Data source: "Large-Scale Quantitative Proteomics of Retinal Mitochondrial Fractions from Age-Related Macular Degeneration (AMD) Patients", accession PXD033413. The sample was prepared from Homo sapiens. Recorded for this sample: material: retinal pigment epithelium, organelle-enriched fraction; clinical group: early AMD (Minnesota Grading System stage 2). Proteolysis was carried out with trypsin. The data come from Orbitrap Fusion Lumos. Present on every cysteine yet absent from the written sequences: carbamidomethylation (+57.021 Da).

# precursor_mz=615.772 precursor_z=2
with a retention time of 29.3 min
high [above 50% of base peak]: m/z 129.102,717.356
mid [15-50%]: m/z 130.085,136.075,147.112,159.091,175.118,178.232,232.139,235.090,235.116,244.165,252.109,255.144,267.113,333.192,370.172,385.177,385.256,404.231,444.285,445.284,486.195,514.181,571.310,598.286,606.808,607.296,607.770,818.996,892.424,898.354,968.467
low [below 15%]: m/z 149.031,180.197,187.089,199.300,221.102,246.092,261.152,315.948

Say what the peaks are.
mz,ion
147.112,y1 +K
333.192,y2 +W
404.231,y3 +A
717.356,y6 +PTD
968.467,y8 +NH
514.181,b4
898.354,b8
129.102,y1-H2O
130.085,y1-NH3
235.090,a2
486.195,a4
159.091,immonium W

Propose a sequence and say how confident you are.
1) MMNHPTDAWK, 99%